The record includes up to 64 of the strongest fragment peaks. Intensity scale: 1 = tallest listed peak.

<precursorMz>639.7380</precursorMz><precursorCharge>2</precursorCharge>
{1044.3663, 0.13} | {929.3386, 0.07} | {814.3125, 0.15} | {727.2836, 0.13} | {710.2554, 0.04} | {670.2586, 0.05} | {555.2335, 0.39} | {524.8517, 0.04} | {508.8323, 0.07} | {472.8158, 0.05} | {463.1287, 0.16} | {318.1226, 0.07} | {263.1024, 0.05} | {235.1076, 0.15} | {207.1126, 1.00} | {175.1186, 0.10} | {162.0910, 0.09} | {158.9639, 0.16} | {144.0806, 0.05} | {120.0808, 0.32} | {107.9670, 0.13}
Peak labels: 120.0808 is imm(F); 175.1186 is y1; 207.1126 is a2; 235.1076 is b2; 263.1024 is internal-FD; 318.1226 is y2-NH3; 555.2335 is y4; 670.2586 is y5; 710.2554 is y6-NH3; 727.2836 is y6; 814.3125 is y7; 929.3386 is y8; 1044.3663 is y9
Candidate: SFDDSGN[+0.9840]GYC[+57.0215]R
How sure: 99%
Intensity explained: 78% | Backbone bonds with an ion: 7 of 10 | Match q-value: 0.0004 | Protein: Fatty acid synthase (Fasn, P12785) | Location: 214-224 | Organism: Rattus norvegicus | Order not fixed by the main ion series: S1-F2, G8-C10

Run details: The origin of the sample is Rattus norvegicus. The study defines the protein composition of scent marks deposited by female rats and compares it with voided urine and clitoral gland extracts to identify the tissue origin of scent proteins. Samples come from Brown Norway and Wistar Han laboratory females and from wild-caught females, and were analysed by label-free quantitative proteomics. The proteins had been digested by trypsin.